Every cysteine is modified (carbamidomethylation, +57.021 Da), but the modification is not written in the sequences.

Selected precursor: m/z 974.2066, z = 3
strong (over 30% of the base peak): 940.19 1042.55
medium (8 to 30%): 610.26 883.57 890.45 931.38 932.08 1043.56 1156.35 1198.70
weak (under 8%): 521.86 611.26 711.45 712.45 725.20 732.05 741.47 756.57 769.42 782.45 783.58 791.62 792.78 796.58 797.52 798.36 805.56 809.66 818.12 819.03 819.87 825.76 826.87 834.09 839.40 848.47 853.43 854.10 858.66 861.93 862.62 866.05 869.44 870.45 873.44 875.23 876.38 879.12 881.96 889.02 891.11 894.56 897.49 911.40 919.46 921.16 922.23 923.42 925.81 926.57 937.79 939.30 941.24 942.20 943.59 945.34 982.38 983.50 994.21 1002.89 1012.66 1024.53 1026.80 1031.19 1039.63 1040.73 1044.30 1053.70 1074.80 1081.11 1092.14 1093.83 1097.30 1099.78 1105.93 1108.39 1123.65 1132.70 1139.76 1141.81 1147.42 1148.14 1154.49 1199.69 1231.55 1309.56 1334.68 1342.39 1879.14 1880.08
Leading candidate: RELNNEILGPVVQFLGVPYATPPLGAR
P(correct): 99%
PTMs: none
Chemical formula: C134H214N36O37
Calculated monoisotopic mass: 2919.5971 Da
Bond coverage: 12 of 26
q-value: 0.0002
Order not fixed by the main ion series: R1-E6, P10-Q13, P18-Y19, P22-R27
Fragment assignments: 521.86: y10(2+) | 610.26: y6 or b5-NH3 | 711.45: y7 | 712.45: y7+i | 732.05: b13(2+) | 756.57: b6 | 782.45: y8 | 783.58: y8+i | 805.56: b14(2+) | 861.93: b15(2+) | 869.44: b7 | 870.45: b7+i | 890.45: b16(2+) | 931.38: b17-H2O(2+) | 940.19: b17(2+) | 982.38: b8 | 983.50: b8+i | 1024.53: y10-H2O | 1039.63: b9 | 1040.73: b9+i | 1042.55: y10 | 1043.56: y10+i | 1105.93: b20(2+) | 1141.81: y11 | 1156.35: b21(2+) | 1198.70: y12 | 1199.69: y12+i | 1879.14: b17 | 1880.08: b17+i

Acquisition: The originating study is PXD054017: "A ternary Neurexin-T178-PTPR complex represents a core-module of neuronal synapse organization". Species listed for the study: Mus musculus and Rattus norvegicus. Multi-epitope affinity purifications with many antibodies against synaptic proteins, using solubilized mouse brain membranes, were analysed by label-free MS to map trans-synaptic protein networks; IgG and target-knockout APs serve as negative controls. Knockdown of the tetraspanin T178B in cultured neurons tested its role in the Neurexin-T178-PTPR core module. Sample conditions: material: brain membrane fraction; treatment: affinity purification with anti-GBRA1; method: Orbitrap Elite, CID top10. Cleaved with trypsin. Fragment tolerance: 0.5 m/z.